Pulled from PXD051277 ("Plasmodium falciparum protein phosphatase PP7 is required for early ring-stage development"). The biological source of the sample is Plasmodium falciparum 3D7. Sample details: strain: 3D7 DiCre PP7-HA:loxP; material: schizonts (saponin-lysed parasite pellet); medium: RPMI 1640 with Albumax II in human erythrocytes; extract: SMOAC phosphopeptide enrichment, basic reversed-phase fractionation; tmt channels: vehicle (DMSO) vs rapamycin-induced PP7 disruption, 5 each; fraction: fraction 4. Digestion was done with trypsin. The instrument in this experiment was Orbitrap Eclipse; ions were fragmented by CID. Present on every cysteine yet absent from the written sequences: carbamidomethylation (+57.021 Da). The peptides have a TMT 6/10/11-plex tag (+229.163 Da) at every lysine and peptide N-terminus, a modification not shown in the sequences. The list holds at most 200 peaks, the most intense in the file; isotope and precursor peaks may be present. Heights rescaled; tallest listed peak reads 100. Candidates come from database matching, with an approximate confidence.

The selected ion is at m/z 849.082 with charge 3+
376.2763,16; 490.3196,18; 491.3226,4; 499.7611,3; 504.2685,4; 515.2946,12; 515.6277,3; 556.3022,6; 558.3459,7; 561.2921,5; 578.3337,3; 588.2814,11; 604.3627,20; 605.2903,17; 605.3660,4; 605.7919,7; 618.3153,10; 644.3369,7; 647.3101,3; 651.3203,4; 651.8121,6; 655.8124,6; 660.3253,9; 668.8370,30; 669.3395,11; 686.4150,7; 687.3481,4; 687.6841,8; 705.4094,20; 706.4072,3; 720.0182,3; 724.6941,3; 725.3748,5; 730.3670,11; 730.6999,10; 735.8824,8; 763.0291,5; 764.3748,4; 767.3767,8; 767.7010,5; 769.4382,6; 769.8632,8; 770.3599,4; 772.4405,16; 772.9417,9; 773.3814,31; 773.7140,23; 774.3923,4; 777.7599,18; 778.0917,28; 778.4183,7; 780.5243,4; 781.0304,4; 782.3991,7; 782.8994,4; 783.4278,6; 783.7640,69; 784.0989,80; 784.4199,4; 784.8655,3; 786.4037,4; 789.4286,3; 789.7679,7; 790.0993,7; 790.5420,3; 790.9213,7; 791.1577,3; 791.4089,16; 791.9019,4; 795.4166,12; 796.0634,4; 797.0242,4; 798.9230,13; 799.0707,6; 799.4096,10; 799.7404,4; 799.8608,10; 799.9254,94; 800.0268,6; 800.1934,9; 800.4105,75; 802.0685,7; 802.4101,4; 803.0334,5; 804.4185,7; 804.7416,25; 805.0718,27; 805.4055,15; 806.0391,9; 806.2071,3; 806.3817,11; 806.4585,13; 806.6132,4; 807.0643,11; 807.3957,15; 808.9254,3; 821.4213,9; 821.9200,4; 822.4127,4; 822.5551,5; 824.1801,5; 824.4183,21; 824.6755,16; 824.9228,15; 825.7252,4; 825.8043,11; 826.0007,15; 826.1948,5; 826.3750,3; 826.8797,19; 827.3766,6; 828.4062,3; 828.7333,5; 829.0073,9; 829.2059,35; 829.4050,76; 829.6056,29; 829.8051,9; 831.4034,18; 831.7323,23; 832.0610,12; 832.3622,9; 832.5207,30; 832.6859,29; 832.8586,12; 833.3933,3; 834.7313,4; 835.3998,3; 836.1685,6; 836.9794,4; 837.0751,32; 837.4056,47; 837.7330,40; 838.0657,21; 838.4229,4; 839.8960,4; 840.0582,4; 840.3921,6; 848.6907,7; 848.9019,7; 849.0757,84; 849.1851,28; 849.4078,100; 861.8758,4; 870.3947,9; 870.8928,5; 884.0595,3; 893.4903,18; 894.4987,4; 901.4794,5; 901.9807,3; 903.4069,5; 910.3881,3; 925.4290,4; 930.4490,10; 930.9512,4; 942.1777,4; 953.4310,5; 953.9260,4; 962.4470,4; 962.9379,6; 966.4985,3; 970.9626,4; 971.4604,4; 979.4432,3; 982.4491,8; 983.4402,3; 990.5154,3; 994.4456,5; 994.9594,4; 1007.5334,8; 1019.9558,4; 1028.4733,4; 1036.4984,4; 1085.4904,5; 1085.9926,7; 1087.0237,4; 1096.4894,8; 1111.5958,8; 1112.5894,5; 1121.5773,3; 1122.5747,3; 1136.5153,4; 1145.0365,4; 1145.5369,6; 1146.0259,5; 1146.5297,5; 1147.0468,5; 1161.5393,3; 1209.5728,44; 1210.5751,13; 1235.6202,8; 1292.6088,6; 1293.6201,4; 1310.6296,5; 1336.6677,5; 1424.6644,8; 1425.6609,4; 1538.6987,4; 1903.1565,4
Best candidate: TNIS[+79.9663]QENITNNNSTTNNK - 0.98
Mods: phosphorylation on S4
Elemental formula: C94[13C]8H172N29[15N]2O42P
Theoretical neutral mass: 2544.2223 Da
Share of listed intensity explained: 16%
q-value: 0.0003
Neutral mass: 2544.224 Da
Order taken from the database: T1-I3, S4-E6
Fragment matches:
m/z 376.2763: y1
m/z 490.3196: y2
m/z 491.3226: y2+i
m/z 504.2685: y7(2+)
m/z 558.3459: b3
m/z 561.2921: y8(2+)
m/z 604.3627: y3
m/z 605.3660: y3+i
m/z 618.3153: y9(2+)
m/z 660.3253: y10-NH3(2+)
m/z 668.8370: y10(2+)
m/z 669.3395: y10(2+)+i
m/z 705.4094: y4
m/z 706.4072: y4+i
m/z 725.3748: y11(2+)
m/z 782.3991: y12(2+)
m/z 782.8994: y12(2+)+i
m/z 789.4286: y5-NH3
m/z 806.4585: y5
m/z 835.3998: b5-H2O
m/z 893.4903: y6
m/z 894.4987: y6+i
m/z 982.4491: b6
m/z 990.5154: y7-NH3
m/z 994.4456: y15(2+)
m/z 1007.5334: y7
m/z 1096.4894: b7
m/z 1111.5958: b8-H3PO4
m/z 1112.5894: b8-H3PO4+i
m/z 1121.5773: y8
m/z 1122.5747: y8+i
m/z 1209.5728: b8
m/z 1210.5751: b8+i
m/z 1235.6202: y9
m/z 1292.6088: b9-H2O
m/z 1293.6201: b9-H2O+i
m/z 1310.6296: b9
m/z 1336.6677: y10
m/z 1424.6644: b10
m/z 1425.6609: b10+i
m/z 1538.6987: b11